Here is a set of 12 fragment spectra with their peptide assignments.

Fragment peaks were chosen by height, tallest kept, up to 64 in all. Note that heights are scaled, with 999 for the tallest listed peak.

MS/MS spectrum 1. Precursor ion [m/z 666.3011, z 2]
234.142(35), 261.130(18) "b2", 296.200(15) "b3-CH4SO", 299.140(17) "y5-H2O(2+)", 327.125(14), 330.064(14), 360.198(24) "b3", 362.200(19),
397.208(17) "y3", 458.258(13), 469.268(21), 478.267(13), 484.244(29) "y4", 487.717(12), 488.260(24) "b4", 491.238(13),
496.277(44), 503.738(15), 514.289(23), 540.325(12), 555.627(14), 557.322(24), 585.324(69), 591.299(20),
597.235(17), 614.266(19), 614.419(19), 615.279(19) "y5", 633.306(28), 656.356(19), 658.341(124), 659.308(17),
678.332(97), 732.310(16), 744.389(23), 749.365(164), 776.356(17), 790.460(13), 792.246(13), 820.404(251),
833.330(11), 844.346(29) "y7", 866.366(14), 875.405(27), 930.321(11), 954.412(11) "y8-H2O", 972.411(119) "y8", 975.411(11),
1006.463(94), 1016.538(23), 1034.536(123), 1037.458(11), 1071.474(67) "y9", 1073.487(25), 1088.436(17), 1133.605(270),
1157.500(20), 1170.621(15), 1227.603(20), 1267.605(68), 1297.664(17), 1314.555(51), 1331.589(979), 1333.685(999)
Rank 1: M[+15.9949]LVQNDMSSYK (fairly high)
Modified residues: oxidation on M1; Cleavages seen: 6 of 10; Protein match: Acyl-coenzyme A synthetase ACSM3, mitochondrial (Acsm3, Q3UNX5); Species: Mus musculus; Order not shown by the fragments: M1-L2, N5-D6, S9-K11

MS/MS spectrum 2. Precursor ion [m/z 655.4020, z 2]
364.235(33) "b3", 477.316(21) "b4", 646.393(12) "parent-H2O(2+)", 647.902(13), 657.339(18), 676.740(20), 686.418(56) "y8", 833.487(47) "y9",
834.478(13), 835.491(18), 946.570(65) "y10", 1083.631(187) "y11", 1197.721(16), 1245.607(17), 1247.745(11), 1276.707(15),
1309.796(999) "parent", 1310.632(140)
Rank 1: LIHLFGAILAGGK (fairly high)
Modified residues: none; Cleavages seen: 4 of 12; Protein match: Neurobeachin-like protein 2 (Nbeal2, Q6ZQA0); Species: Mus musculus; Order not shown by the fragments: G6-K13

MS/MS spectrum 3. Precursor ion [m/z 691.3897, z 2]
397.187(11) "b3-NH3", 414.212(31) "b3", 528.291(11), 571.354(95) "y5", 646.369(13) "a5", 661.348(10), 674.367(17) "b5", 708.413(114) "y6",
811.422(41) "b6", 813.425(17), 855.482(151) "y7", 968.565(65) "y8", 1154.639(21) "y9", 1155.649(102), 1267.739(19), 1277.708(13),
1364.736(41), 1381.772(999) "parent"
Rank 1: NLWLFHPIVSR (high)
Modified residues: none; Cleavages seen: 5 of 10; Protein match: N-fatty-acyl-amino acid synthase/hydrolase PM20D1 (Pm20d1, Q8C165); Species: Mus musculus; Order not shown by the fragments: N1-L2, P7-R11

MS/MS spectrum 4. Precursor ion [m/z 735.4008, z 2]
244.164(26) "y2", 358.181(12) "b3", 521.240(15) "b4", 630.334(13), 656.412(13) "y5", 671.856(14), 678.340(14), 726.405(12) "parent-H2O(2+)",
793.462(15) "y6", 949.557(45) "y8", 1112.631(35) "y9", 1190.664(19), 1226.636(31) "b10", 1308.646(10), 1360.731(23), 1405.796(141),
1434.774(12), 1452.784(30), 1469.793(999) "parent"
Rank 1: M[+15.9949]PLYGVHLWLPK (fairly high)
Modified residues: oxidation on M1; Cleavages seen: 5 of 11; Order not shown by the fragments: M1-L3, G5-V6, L8-L10, P11-K12

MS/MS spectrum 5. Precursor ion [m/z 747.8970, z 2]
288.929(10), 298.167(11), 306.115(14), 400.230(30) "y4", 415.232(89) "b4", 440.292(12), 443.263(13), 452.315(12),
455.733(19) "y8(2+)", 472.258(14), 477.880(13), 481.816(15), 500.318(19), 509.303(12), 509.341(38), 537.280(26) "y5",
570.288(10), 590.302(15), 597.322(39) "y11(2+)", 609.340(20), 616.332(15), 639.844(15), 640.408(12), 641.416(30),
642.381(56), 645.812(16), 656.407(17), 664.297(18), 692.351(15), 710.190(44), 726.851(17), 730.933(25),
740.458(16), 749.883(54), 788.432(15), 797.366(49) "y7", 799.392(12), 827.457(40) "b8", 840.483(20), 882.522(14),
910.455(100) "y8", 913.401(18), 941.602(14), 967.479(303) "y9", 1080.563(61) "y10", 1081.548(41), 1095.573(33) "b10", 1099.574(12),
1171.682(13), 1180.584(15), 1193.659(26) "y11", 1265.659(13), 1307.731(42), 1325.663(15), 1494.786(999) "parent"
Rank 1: GMIIIGLEMHPAGR (high)
Modified residues: none; Cleavages seen: 8 of 13; Protein match: 5-taurinomethyluridine-[tRNA] synthase subunit MTO1, mitochondrial (Mto1, Q923Z3); Species: Mus musculus; Order not shown by the fragments: G1-I3, P11-R14

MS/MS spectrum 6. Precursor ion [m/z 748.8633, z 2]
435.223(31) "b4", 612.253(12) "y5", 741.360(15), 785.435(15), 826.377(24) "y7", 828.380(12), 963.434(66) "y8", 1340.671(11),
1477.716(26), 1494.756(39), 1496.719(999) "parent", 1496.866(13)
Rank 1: GTYLVHLTC[+57.0215]MSSK (fairly high)
Modified residues: carbamidomethylation on C9; Cleavages seen: 4 of 12; Protein match: Rab proteins geranylgeranyltransferase component A 1 (Chm, Q9QXG2); Species: Mus musculus; Order not shown by the fragments: G1-L4, L7-T8, C9-K13

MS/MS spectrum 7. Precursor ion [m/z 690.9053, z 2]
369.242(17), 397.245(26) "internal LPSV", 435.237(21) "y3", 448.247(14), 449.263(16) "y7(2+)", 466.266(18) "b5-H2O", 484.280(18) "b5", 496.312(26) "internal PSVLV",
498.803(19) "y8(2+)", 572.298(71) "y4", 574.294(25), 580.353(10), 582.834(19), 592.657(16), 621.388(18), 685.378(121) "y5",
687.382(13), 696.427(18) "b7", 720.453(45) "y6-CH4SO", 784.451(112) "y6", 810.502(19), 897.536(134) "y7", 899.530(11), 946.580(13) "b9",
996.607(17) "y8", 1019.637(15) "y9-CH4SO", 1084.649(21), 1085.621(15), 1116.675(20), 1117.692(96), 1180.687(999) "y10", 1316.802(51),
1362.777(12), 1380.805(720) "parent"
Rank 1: SLPSVLVIHLM[+15.9949]R (high)
Modified residues: oxidation on M11; Cleavages seen: 7 of 11; Protein match: Ubiquitin carboxyl-terminal hydrolase 24 (Usp24, B1AY13); Species: Mus musculus; Order not shown by the fragments: S1-L2, P3-S4, L10-R12

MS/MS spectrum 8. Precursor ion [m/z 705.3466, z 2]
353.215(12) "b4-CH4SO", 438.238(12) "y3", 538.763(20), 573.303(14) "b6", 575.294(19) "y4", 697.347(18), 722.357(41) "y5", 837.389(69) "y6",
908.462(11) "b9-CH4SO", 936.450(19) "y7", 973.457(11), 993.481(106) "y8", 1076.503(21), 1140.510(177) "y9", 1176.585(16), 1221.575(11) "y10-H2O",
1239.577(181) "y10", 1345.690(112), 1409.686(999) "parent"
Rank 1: GIVM[+15.9949]GVDFHYQK (high)
Modified residues: oxidation on M4; Cleavages seen: 8 of 11; Protein match: Low-density lipoprotein receptor-related protein 2 (Lrp2, A2ARV4); Species: Mus musculus; Order not shown by the fragments: G1-I2, Y10-K12

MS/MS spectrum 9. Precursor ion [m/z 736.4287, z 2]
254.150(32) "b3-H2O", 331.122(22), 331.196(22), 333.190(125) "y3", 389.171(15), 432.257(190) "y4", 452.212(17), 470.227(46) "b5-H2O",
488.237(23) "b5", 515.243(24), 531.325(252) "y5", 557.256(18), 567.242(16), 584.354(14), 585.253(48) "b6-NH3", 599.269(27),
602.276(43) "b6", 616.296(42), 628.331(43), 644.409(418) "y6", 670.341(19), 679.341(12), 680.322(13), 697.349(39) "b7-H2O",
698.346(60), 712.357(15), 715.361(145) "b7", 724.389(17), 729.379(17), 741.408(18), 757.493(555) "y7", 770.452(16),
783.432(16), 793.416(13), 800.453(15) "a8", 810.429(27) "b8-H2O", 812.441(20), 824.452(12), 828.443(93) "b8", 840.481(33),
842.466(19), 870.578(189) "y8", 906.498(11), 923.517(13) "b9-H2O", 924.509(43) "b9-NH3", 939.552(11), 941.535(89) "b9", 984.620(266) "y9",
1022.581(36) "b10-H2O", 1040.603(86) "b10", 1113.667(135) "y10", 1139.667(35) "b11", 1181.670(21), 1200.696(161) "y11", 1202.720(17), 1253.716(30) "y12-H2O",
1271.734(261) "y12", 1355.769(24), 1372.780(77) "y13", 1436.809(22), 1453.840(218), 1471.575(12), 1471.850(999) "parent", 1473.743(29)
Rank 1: VTASENLLLVVASR (high)
Modified residues: none; Cleavages seen: 11 of 13; Protein match: Low-density lipoprotein receptor-related protein 2 (Lrp2, A2ARV4); Species: Mus musculus; Order not shown by the fragments: A12-R14

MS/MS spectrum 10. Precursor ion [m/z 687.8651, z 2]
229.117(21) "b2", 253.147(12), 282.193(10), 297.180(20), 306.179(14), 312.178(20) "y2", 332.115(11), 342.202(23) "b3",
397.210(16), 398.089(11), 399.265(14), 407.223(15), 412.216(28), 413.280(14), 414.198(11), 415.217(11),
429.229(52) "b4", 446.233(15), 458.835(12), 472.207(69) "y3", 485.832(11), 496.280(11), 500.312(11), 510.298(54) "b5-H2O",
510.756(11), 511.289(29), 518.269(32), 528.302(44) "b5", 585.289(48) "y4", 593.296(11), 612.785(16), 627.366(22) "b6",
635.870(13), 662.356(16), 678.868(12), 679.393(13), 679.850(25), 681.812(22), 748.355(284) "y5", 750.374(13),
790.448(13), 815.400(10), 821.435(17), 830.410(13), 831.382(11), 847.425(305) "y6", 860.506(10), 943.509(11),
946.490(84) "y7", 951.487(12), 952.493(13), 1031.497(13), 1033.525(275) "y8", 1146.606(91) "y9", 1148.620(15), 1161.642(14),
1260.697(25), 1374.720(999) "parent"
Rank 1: DLLSVVYIC[+57.0215]HR (high)
Modified residues: carbamidomethylation on C9; Cleavages seen: 8 of 10; Protein match: Neurobeachin like 1 (Nbeal1, E9PYP2); Species: Mus musculus; Order not shown by the fragments: D1-L2, H10-R11

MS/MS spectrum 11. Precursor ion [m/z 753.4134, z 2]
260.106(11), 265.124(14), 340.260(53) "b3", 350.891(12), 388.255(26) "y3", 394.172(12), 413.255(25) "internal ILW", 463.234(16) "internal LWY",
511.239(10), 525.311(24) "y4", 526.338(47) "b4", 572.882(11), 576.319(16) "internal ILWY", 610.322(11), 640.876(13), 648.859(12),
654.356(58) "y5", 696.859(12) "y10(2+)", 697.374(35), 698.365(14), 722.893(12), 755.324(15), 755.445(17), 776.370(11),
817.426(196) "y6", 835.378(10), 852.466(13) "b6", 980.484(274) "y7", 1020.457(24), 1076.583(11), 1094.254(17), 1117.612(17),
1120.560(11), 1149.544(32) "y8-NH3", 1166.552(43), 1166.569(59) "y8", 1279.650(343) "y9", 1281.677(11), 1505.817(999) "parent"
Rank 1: LILWYYEHQLK (high)
Modified residues: none; Cleavages seen: 8 of 10; Protein match: CCAAT/enhancer-binding protein zeta (Cebpz, P53569); Species: Mus musculus; Order not shown by the fragments: Q9-K11

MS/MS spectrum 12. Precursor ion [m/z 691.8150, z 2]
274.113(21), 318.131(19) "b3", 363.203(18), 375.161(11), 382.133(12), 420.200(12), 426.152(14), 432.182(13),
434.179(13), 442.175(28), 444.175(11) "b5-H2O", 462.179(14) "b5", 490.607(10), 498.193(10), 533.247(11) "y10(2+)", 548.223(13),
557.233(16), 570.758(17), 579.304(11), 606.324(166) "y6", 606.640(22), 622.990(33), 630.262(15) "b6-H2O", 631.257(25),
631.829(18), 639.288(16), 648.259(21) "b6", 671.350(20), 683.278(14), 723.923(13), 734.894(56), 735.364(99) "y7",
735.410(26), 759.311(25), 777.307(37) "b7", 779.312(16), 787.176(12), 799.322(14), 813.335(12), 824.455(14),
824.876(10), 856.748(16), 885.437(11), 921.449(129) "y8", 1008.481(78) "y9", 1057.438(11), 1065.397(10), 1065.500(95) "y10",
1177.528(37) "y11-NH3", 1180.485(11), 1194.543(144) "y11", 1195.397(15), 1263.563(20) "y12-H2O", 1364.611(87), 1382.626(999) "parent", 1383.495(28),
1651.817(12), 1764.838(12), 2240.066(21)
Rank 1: TSEGSWEPFASGK (high)
Modified residues: none; Cleavages seen: 6 of 12; Protein match: Transthyretin (Ttr, P07309); Species: Mus musculus; Order not shown by the fragments: T1-S2, P8-K13

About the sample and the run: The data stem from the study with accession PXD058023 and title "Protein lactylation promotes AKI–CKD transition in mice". This sample is of Mus musculus origin. Digestion protease: trypsin. Acquired on timsTOF Pro. Fragments with a clear isotope pattern were recalculated as singly charged ions.